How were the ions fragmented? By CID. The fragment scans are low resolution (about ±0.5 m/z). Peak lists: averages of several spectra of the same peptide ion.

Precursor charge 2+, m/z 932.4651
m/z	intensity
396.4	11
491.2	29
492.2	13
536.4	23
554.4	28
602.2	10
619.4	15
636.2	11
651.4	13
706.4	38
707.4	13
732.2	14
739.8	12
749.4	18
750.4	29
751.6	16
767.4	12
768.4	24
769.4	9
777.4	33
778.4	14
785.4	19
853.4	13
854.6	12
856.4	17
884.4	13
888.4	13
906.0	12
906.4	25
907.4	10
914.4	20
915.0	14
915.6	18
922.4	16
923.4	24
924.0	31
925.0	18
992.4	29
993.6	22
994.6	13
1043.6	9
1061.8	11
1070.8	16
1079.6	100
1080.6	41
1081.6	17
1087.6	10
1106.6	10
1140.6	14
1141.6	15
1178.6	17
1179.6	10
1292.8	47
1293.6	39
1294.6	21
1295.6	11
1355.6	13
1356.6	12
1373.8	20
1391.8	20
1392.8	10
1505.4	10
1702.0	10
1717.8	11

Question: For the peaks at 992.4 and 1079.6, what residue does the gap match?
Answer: A gap of 87.2 fits serine (S), residue mass 87.0.

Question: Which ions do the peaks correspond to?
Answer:
mz,ion
491.2,y4
554.4,b7-H2O
619.4,y5
706.4,y6
707.4,y6 M+1
767.4,b9-H2O
768.4,b9-NH3
769.4,b9-NH3 M+1
777.4,y7
778.4,y7 M+1
785.4,b9
853.4,y17++
888.4,y8-NH3
923.4,parent-H2O++
992.4,y9
993.6,y9 M+1
1079.6,y10
1080.6,y10 M+1
1087.6,b12
1140.6,b13-H2O
1141.6,b13-NH3
1178.6,y11
1179.6,y11 M+1
1292.8,y12
1355.6,b15-H2O
1356.6,b15-H2O M+1
1373.8,b15
1391.8,y13
1392.8,y13 M+1
1717.8,b18

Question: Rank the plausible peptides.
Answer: GTGGSIVNVSSQASQC[Carbamidomethyl]ALK (very strong)

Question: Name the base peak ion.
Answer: m/z 1079.6 corresponds to y10, i.e. the last 10 residues (SSQASQCALK), charge 1+.

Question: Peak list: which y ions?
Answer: y4, y5, y6, y7, y9, y10, y11, y12, y13 and y17.

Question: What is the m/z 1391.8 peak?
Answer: The m/z 1391.8 peak is y13, meaning the last 13 residues (VNVSSQASQCALK), charge 1+.

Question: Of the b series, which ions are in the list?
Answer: b9, b12, b15 and b18.